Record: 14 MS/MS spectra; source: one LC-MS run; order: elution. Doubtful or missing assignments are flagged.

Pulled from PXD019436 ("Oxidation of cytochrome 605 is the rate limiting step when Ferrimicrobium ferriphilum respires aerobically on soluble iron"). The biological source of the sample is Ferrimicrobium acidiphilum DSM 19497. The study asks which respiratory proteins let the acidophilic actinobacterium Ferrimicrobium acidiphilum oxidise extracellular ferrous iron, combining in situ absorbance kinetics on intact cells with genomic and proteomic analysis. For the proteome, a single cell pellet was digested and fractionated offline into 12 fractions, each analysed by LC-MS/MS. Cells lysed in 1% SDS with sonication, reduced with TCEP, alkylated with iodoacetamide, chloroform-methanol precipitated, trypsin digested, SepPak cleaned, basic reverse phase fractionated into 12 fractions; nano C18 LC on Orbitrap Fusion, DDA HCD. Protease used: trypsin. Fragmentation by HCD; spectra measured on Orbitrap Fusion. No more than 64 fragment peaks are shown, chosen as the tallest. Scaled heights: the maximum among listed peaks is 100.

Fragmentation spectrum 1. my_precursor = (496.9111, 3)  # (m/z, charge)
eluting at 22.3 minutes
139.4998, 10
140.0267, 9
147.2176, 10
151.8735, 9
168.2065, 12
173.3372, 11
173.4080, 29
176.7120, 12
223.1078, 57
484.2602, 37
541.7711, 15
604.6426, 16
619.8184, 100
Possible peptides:
1. SYGVDHRDDVGLR [good]
Error: -0.2 ppm; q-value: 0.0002; Protein: Alanine--tRNA ligase (alaS, A0A0D8FXD1)
Fragment assignments:
139.4998, 10 (?)
140.0267, 9 (?)
147.2176, 10 (?)
151.8735, 9 (?)
168.2065, 12 (?)
173.3372, 11 (?)
173.4080, 29 (?)
176.7120, 12 (?)
223.1078, 57 (a2)
484.2602, 37 (y8(2+))
541.7711, 15 (y9(2+))
604.6426, 16 (?)
619.8184, 100 (y11(2+))

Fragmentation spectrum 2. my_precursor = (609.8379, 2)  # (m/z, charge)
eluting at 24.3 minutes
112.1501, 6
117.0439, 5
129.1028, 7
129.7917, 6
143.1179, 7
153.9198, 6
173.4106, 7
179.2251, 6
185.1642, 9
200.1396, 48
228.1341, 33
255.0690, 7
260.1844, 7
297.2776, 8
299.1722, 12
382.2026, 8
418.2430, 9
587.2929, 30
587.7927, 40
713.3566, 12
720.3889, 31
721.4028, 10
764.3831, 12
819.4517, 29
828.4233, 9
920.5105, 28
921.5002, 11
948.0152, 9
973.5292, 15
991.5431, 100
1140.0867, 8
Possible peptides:
1. NIATVVNATSTK [good]
Error: -0.3 ppm; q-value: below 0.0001; Protein: Phage tail sheath protein (FEAC_28460, A0A0D8FR14)
Fragment assignments:
112.1501, 6 (?)
117.0439, 5 (?)
129.1028, 7 (y1-H2O)
129.7917, 6 (?)
143.1179, 7 (?)
153.9198, 6 (?)
173.4106, 7 (?)
179.2251, 6 (?)
185.1642, 9 (?)
200.1396, 48 (a2)
228.1341, 33 (b2)
255.0690, 7 (?)
260.1844, 7 (?)
297.2776, 8 (?)
299.1722, 12 (b3)
382.2026, 8 (?)
418.2430, 9 (?)
587.2929, 30 (?)
587.7927, 40 (?)
713.3566, 12 (?)
720.3889, 31 (y7)
721.4028, 10 (?)
764.3831, 12 (?)
819.4517, 29 (y8)
828.4233, 9 (?)
920.5105, 28 (y9)
921.5002, 11 (?)
948.0152, 9 (?)
973.5292, 15 (y10-H2O)
991.5431, 100 (y10)
1140.0867, 8 (?)

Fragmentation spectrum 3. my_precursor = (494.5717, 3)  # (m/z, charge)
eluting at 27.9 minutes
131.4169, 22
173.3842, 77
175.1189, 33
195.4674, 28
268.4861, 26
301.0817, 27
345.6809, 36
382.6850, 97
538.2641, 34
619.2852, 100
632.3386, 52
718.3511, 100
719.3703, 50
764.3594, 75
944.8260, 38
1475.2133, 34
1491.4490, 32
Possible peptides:
1. AFRDEVPEEAYR [good]
Error: -0.9 ppm; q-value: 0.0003; Protein: Pyruvate dehydrogenase E1 component subunit beta (pdhB, A0A0D8FUC0)
Fragment assignments:
131.4169, 22 (?)
173.3842, 77 (?)
175.1189, 33 (y1)
195.4674, 28 (?)
268.4861, 26 (?)
301.0817, 27 (?)
345.6809, 36 (?)
382.6850, 97 (y6(2+))
538.2641, 34 (y4)
619.2852, 100 (b5)
632.3386, 52 (?)
718.3511, 100 (b6)
719.3703, 50 (?)
764.3594, 75 (y6)
944.8260, 38 (?)
1475.2133, 34 (?)
1491.4490, 32 (?)

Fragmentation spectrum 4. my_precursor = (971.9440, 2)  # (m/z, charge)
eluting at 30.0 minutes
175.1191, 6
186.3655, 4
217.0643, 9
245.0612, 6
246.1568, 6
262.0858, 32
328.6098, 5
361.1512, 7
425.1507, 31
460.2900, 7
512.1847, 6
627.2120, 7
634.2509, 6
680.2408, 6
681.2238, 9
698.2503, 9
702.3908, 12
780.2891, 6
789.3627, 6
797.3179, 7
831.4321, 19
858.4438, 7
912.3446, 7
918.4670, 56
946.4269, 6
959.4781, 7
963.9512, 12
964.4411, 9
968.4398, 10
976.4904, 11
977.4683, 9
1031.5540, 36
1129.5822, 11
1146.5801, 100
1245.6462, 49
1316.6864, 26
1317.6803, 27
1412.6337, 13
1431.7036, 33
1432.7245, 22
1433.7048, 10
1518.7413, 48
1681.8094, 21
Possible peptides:
1. M[Oxidation]NYSDAVDLSENQTLAR [firm]
Error: -0.2 ppm; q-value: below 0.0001; Protein: Protein-export membrane protein SecF (secF, A0A0D8FY72)
Fragment assignments:
175.1191, 6 (y1)
186.3655, 4 (?)
217.0643, 9 (?)
245.0612, 6 (b2-NH3)
246.1568, 6 (y2)
262.0858, 32 (b2)
328.6098, 5 (?)
361.1512, 7 (b3-CH4SO)
425.1507, 31 (b3)
460.2900, 7 (y4)
512.1847, 6 (b4)
627.2120, 7 (b5)
634.2509, 6 (b6-CH4SO)
680.2408, 6 (b6-H2O)
681.2238, 9 (b6-NH3)
698.2503, 9 (b6)
702.3908, 12 (y6)
780.2891, 6 (b7-NH3)
789.3627, 6 (?)
797.3179, 7 (b7)
831.4321, 19 (y7)
858.4438, 7 (?)
912.3446, 7 (b8)
918.4670, 56 (y8)
946.4269, 6 (?)
959.4781, 7 (?)
963.9512, 12 (?)
964.4411, 9 (?)
968.4398, 10 (?)
976.4904, 11 (?)
977.4683, 9 (?)
1031.5540, 36 (y9)
1129.5822, 11 (?)
1146.5801, 100 (y10)
1245.6462, 49 (y11)
1316.6864, 26 (y12)
1317.6803, 27 (y12 isotope)
1412.6337, 13 (?)
1431.7036, 33 (y13)
1432.7245, 22 (?)
1433.7048, 10 (?)
1518.7413, 48 (y14)
1681.8094, 21 (y15)

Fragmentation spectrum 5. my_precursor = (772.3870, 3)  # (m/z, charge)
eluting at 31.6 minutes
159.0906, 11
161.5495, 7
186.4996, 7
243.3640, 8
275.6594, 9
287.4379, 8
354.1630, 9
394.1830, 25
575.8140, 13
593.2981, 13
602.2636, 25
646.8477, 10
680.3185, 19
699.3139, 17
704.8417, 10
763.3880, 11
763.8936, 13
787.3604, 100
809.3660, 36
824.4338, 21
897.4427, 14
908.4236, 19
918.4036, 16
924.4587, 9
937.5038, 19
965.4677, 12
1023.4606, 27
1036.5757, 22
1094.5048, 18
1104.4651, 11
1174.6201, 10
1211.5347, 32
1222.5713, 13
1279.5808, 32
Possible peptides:
1. AAADRIPEIVGGAADVESSTETR [firm]
Error: -0.4 ppm; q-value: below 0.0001; Protein: Transketolase (tkt1, A0A0D8FXP6)
Fragment assignments:
159.0906, 11 (?)
161.5495, 7 (?)
186.4996, 7 (?)
243.3640, 8 (?)
275.6594, 9 (?)
287.4379, 8 (?)
354.1630, 9 (?)
394.1830, 25 (?)
575.8140, 13 (b12(2+))
593.2981, 13 (y5)
602.2636, 25 (?)
646.8477, 10 (b14(2+))
680.3185, 19 (y6)
699.3139, 17 (?)
704.8417, 10 (?)
763.3880, 11 (?)
763.8936, 13 (?)
787.3604, 100 (?)
809.3660, 36 (y7)
824.4338, 21 (b8)
897.4427, 14 (?)
908.4236, 19 (y8)
918.4036, 16 (?)
924.4587, 9 (?)
937.5038, 19 (b9)
965.4677, 12 (?)
1023.4606, 27 (y9)
1036.5757, 22 (b10)
1094.5048, 18 (y10)
1104.4651, 11 (?)
1174.6201, 10 (?)
1211.5347, 32 (?)
1222.5713, 13 (y12)
1279.5808, 32 (y13)

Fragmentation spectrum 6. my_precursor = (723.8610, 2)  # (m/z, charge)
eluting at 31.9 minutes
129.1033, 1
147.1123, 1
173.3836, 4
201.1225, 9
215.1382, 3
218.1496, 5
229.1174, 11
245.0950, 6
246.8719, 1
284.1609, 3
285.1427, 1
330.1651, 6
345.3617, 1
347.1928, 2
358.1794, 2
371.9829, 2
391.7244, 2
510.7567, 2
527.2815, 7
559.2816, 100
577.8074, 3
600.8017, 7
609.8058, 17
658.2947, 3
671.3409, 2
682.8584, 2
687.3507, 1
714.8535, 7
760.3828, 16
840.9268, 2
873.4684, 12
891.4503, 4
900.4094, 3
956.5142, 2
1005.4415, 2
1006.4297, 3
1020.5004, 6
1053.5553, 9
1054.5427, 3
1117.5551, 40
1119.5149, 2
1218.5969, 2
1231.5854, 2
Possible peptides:
1. DLTPM[Oxidation]IGQDIEAK [firm]
Error: +0.2 ppm; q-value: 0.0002; Protein: 30S ribosomal protein S1 (rpsA, A0A0D8FSJ1)
Fragment assignments:
129.1033, 1 (y1-H2O)
147.1123, 1 (y1)
173.3836, 4 (?)
201.1225, 9 (a2)
215.1382, 3 (LT internal)
218.1496, 5 (y2)
229.1174, 11 (b2)
245.0950, 6 (PM[Oxidation] internal)
246.8719, 1 (?)
284.1609, 3 (?)
285.1427, 1 (?)
330.1651, 6 (b3)
345.3617, 1 (?)
347.1928, 2 (y3)
358.1794, 2 (PM[Oxidation]I internal)
371.9829, 2 (?)
391.7244, 2 (?)
510.7567, 2 (y9(2+))
527.2815, 7 (y10-CH4SO(2+))
559.2816, 100 (y10(2+))
577.8074, 3 (y11-CH4SO(2+))
600.8017, 7 (y11-H2O(2+))
609.8058, 17 (y11(2+))
658.2947, 3 (?)
671.3409, 2 (?)
682.8584, 2 (?)
687.3507, 1 (?)
714.8535, 7 (prec-H2O(2+))
760.3828, 16 (y7)
840.9268, 2 (?)
873.4684, 12 (y8)
891.4503, 4 (?)
900.4094, 3 (?)
956.5142, 2 (?)
1005.4415, 2 (?)
1006.4297, 3 (?)
1020.5004, 6 (y9)
1053.5553, 9 (y10-CH4SO)
1054.5427, 3 (?)
1117.5551, 40 (y10)
1119.5149, 2 (?)
1218.5969, 2 (y11)
1231.5854, 2 (?)

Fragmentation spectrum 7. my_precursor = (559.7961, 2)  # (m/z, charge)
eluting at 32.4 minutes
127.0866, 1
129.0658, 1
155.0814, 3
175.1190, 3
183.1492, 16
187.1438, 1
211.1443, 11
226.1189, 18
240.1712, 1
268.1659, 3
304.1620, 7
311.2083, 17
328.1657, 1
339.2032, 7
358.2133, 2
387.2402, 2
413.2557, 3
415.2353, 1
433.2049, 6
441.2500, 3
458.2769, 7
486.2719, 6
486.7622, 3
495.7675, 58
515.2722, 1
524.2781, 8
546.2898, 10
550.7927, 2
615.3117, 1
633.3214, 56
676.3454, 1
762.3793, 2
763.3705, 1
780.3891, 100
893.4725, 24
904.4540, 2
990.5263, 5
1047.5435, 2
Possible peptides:
1. AGPLFSLEER [firm]
Error: +0.8 ppm; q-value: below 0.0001; Protein: Phosphopantetheine adenylyltransferase (coaD, A0A0D8FVQ4)
Fragment assignments:
127.0866, 1 (GP-CO internal)
129.0658, 1 (b2)
155.0814, 3 (GP internal)
175.1190, 3 (y1)
183.1492, 16 (PL-CO internal)
187.1438, 1 (?)
211.1443, 11 (PL internal)
226.1189, 18 (b3)
240.1712, 1 (?)
268.1659, 3 (GPL internal)
304.1620, 7 (y2)
311.2083, 17 (a4)
328.1657, 1 (?)
339.2032, 7 (b4)
358.2133, 2 (PLF internal)
387.2402, 2 (?)
413.2557, 3 (?)
415.2353, 1 (GPLF internal)
433.2049, 6 (y3)
441.2500, 3 (?)
458.2769, 7 (a5)
486.2719, 6 (b5)
486.7622, 3 (y8-H2O(2+))
495.7675, 58 (y8(2+))
515.2722, 1 (y9-H2O(2+))
524.2781, 8 (y9(2+))
546.2898, 10 (y4)
550.7927, 2 (prec-H2O(2+))
615.3117, 1 (y5-H2O)
633.3214, 56 (y5)
676.3454, 1 (?)
762.3793, 2 (y6-H2O)
763.3705, 1 (y6-NH3)
780.3891, 100 (y6)
893.4725, 24 (y7)
904.4540, 2 (?)
990.5263, 5 (y8)
1047.5435, 2 (y9)

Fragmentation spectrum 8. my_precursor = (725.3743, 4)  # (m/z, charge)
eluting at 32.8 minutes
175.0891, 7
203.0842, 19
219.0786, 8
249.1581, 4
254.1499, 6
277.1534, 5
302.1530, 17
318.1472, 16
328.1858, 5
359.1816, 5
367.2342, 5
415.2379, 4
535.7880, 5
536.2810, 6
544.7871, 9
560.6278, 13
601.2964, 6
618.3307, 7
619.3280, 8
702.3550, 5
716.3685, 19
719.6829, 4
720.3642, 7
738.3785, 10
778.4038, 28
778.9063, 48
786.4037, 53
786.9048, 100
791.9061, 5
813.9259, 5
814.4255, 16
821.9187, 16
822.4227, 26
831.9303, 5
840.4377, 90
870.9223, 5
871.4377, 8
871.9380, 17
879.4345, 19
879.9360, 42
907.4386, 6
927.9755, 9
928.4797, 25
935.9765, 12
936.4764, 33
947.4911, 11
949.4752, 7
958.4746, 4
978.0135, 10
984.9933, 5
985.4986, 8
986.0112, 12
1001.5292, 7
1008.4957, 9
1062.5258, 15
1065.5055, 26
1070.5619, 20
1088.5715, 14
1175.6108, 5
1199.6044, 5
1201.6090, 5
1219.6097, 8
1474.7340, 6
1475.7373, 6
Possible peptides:
1. EGISHPVPIASMPGVVQHSTASAIEEVR [good]
Error: -0.8 ppm; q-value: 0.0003; Protein: Delta-aminolevulinic acid dehydratase (hemB, A0A0D8FWJ4)
Fragment assignments:
175.0891, 7 (?)
203.0842, 19 (?)
219.0786, 8 (?)
249.1581, 4 (?)
254.1499, 6 (PGV internal)
277.1534, 5 (?)
302.1530, 17 (b6-H2O(2+))
318.1472, 16 (?)
328.1858, 5 (?)
359.1816, 5 (?)
367.2342, 5 (?)
415.2379, 4 (?)
535.7880, 5 (b11-H2O(2+))
536.2810, 6 (?)
544.7871, 9 (b11(2+))
560.6278, 13 (y16(3+))
601.2964, 6 (b12-H2O(2+))
618.3307, 7 (PGVVQH internal)
619.3280, 8 (?)
702.3550, 5 (b7-H2O)
716.3685, 19 (?)
719.6829, 4 (?)
720.3642, 7 (b7)
738.3785, 10 (?)
778.4038, 28 (?)
778.9063, 48 (?)
786.4037, 53 (b16(2+))
786.9048, 100 (b16(2+) isotope)
791.9061, 5 (y15(2+))
813.9259, 5 (?)
814.4255, 16 (?)
821.9187, 16 (?)
822.4227, 26 (?)
831.9303, 5 (y16-NH3(2+))
840.4377, 90 (y16(2+))
870.9223, 5 (?)
871.4377, 8 (?)
871.9380, 17 (?)
879.4345, 19 (?)
879.9360, 42 (?)
907.4386, 6 (?)
927.9755, 9 (?)
928.4797, 25 (?)
935.9765, 12 (?)
936.4764, 33 (?)
947.4911, 11 (?)
949.4752, 7 (y18(2+))
958.4746, 4 (y9-NH3)
978.0135, 10 (?)
984.9933, 5 (y19(2+))
985.4986, 8 (y19(2+) isotope)
986.0112, 12 (?)
1001.5292, 7 (b10)
1008.4957, 9 (?)
1062.5258, 15 (y10)
1065.5055, 26 (?)
1070.5619, 20 (b11-H2O)
1088.5715, 14 (b11)
1175.6108, 5 (b24-NH3(2+))
1199.6044, 5 (y11)
1201.6090, 5 (b12-H2O)
1219.6097, 8 (b12)
1474.7340, 6 (?)
1475.7373, 6 (?)

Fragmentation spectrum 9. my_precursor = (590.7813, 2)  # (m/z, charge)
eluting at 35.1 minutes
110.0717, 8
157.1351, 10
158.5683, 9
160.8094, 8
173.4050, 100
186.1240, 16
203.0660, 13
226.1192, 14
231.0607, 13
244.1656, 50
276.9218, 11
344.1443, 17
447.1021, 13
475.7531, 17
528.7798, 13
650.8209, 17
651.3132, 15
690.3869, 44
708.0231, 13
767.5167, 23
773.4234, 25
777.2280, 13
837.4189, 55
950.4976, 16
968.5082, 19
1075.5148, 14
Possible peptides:
1. DDIM[Oxidation]DIFAPK [good]
Error: -0.1 ppm; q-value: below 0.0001; Protein: Heptaprenyl diphosphate synthase component 2 (hepT, A0A0D8FXI8)
Fragment assignments:
110.0717, 8 (?)
157.1351, 10 (?)
158.5683, 9 (?)
160.8094, 8 (?)
173.4050, 100 (?)
186.1240, 16 (?)
203.0660, 13 (a2)
226.1192, 14 (?)
231.0607, 13 (b2)
244.1656, 50 (y2)
276.9218, 11 (?)
344.1443, 17 (b3)
447.1021, 13 (?)
475.7531, 17 (y8(2+))
528.7798, 13 (?)
650.8209, 17 (?)
651.3132, 15 (?)
690.3869, 44 (y6)
708.0231, 13 (?)
767.5167, 23 (?)
773.4234, 25 (?)
777.2280, 13 (?)
837.4189, 55 (y7)
950.4976, 16 (y8)
968.5082, 19 (?)
1075.5148, 14 (?)

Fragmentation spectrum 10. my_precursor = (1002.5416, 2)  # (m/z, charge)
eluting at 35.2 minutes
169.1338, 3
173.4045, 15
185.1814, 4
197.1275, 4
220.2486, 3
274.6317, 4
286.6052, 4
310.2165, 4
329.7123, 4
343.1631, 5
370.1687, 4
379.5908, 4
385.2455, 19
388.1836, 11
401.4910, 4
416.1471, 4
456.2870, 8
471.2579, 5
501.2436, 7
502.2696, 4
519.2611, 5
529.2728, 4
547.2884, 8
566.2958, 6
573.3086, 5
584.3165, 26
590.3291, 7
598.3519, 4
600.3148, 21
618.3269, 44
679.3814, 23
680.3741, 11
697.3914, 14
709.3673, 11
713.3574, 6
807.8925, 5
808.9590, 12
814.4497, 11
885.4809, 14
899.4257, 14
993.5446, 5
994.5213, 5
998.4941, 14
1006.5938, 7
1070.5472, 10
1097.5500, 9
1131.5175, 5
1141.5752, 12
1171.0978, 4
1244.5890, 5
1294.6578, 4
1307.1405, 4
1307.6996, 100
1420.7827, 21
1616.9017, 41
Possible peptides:
1. ATNTPVLPLVVADEPPSQR [good]
Error: -0.1 ppm; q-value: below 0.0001; Protein: Chromosome partition protein Smc (smc2, A0A0D8FWG2)
Fragment assignments:
169.1338, 3 (PV-CO internal)
173.4045, 15 (?)
185.1814, 4 (?)
197.1275, 4 (PV internal)
220.2486, 3 (?)
274.6317, 4 (?)
286.6052, 4 (?)
310.2165, 4 (?)
329.7123, 4 (?)
343.1631, 5 (?)
370.1687, 4 (b4-H2O)
379.5908, 4 (?)
385.2455, 19 (?)
388.1836, 11 (b4)
401.4910, 4 (?)
416.1471, 4 (?)
456.2870, 8 (?)
471.2579, 5 (?)
501.2436, 7 (?)
502.2696, 4 (?)
519.2611, 5 (?)
529.2728, 4 (?)
547.2884, 8 (?)
566.2958, 6 (b6-H2O)
573.3086, 5 (?)
584.3165, 26 (y5)
590.3291, 7 (?)
598.3519, 4 (?)
600.3148, 21 (?)
618.3269, 44 (?)
679.3814, 23 (b7-H2O)
680.3741, 11 (?)
697.3914, 14 (b7)
709.3673, 11 (?)
713.3574, 6 (y6)
807.8925, 5 (?)
808.9590, 12 (y15(2+))
814.4497, 11 (?)
885.4809, 14 (?)
899.4257, 14 (y8)
993.5446, 5 (prec-H2O(2+))
994.5213, 5 (?)
998.4941, 14 (y9)
1006.5938, 7 (b10)
1070.5472, 10 (?)
1097.5500, 9 (y10)
1131.5175, 5 (?)
1141.5752, 12 (?)
1171.0978, 4 (?)
1244.5890, 5 (?)
1294.6578, 4 (?)
1307.1405, 4 (?)
1307.6996, 100 (y12)
1420.7827, 21 (b14)
1616.9017, 41 (y15)

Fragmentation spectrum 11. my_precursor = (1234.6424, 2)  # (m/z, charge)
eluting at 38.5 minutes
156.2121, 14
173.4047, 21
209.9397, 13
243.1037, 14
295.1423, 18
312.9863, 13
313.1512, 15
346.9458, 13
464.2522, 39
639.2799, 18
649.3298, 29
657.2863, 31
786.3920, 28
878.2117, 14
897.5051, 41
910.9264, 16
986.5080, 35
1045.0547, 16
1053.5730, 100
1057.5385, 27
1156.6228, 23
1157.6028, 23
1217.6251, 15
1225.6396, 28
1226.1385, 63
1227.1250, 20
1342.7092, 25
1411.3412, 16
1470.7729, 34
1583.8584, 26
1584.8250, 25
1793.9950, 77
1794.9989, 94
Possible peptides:
1. SSSTPSQPIIQSVVASIHGQPYGK [good]
Error: -0.2 ppm; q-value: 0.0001; Protein: Ycf48-like protein (hcf1363, A0A0D8FRF0)
Fragment assignments:
156.2121, 14 (?)
173.4047, 21 (?)
209.9397, 13 (?)
243.1037, 14 (?)
295.1423, 18 (PSQ-H2O internal)
312.9863, 13 (?)
313.1512, 15 (PSQ internal)
346.9458, 13 (?)
464.2522, 39 (y4)
639.2799, 18 (?)
649.3298, 29 (y6)
657.2863, 31 (b7-H2O)
786.3920, 28 (y7)
878.2117, 14 (?)
897.5051, 41 (y17(2+))
910.9264, 16 (?)
986.5080, 35 (y9)
1045.0547, 16 (y20-NH3(2+))
1053.5730, 100 (y20(2+))
1057.5385, 27 (y10)
1156.6228, 23 (y11)
1157.6028, 23 (?)
1217.6251, 15 (?)
1225.6396, 28 (prec-H2O(2+))
1226.1385, 63 (prec-NH3(2+))
1227.1250, 20 (?)
1342.7092, 25 (y13)
1411.3412, 16 (?)
1470.7729, 34 (y14)
1583.8584, 26 (y15)
1584.8250, 25 (?)
1793.9950, 77 (y17)
1794.9989, 94 (y17 isotope)

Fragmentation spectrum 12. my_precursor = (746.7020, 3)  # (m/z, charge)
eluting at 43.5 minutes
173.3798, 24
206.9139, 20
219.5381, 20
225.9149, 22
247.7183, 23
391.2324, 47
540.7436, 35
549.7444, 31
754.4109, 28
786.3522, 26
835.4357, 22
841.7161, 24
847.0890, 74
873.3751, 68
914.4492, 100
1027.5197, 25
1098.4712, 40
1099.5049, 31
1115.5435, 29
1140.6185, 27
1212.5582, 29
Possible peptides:
1. SLEDHGFSPQLLC[Carbamidomethyl]SLYPFK [good]
Error: +0.7 ppm; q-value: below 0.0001; Protein: Uncharacterized protein (FEAC_22180, A0A0D8FSU3)
Fragment assignments:
173.3798, 24 (?)
206.9139, 20 (?)
219.5381, 20 (?)
225.9149, 22 (?)
247.7183, 23 (?)
391.2324, 47 (y3)
540.7436, 35 (b10-H2O(2+))
549.7444, 31 (b10(2+))
754.4109, 28 (y6)
786.3522, 26 (b7)
835.4357, 22 (?)
841.7161, 24 (?)
847.0890, 74 (?)
873.3751, 68 (b8)
914.4492, 100 (y7)
1027.5197, 25 (y8)
1098.4712, 40 (b10)
1099.5049, 31 (?)
1115.5435, 29 (?)
1140.6185, 27 (y9)
1212.5582, 29 (?)

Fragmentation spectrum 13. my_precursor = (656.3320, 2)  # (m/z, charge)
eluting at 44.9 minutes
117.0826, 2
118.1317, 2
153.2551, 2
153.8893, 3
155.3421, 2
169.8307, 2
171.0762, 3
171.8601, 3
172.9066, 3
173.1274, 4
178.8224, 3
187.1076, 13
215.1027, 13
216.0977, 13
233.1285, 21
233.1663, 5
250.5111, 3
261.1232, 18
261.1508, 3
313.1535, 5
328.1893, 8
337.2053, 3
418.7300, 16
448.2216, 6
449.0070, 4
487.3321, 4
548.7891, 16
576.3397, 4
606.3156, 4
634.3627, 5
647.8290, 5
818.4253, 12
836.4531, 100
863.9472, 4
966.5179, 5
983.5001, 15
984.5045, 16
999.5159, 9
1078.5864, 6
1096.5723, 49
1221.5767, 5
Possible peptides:
1. TNPYPYSVTAAK [good]
Error: -0.9 ppm; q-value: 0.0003; Protein: Periplasmic oligopeptide-binding protein (oppA, A0A0D8FXN5)
Fragment assignments:
117.0826, 2 (?)
118.1317, 2 (?)
153.2551, 2 (?)
153.8893, 3 (?)
155.3421, 2 (?)
169.8307, 2 (?)
171.0762, 3 (?)
171.8601, 3 (?)
172.9066, 3 (?)
173.1274, 4 (?)
178.8224, 3 (?)
187.1076, 13 (SV internal)
215.1027, 13 (?)
216.0977, 13 (b2)
233.1285, 21 (PY-CO internal)
233.1663, 5 (?)
250.5111, 3 (?)
261.1232, 18 (PY internal)
261.1508, 3 (?)
313.1535, 5 (b3)
328.1893, 8 (?)
337.2053, 3 (?)
418.7300, 16 (y8(2+))
448.2216, 6 (?)
449.0070, 4 (?)
487.3321, 4 (?)
548.7891, 16 (y10(2+))
576.3397, 4 (y6)
606.3156, 4 (?)
634.3627, 5 (?)
647.8290, 5 (?)
818.4253, 12 (?)
836.4531, 100 (y8)
863.9472, 4 (?)
966.5179, 5 (?)
983.5001, 15 (?)
984.5045, 16 (?)
999.5159, 9 (y9)
1078.5864, 6 (?)
1096.5723, 49 (y10)
1221.5767, 5 (?)

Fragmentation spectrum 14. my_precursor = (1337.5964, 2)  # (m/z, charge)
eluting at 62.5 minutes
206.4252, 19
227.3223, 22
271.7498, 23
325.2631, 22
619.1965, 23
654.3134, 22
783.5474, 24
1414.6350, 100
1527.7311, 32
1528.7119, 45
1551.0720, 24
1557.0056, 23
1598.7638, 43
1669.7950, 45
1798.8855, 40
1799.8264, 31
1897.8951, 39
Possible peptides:
1. DSETNTEVEAALGDSMEQLASAFMK [tentative]
Fragment assignments:
206.4252, 19 (?)
227.3223, 22 (?)
271.7498, 23 (?)
325.2631, 22 (?)
619.1965, 23 (?)
654.3134, 22 (?)
783.5474, 24 (?)
1414.6350, 100 (y13)
1527.7311, 32 (y14)
1528.7119, 45 (?)
1551.0720, 24 (?)
1557.0056, 23 (?)
1598.7638, 43 (y15)
1669.7950, 45 (y16)
1798.8855, 40 (?)
1799.8264, 31 (?)
1897.8951, 39 (y18)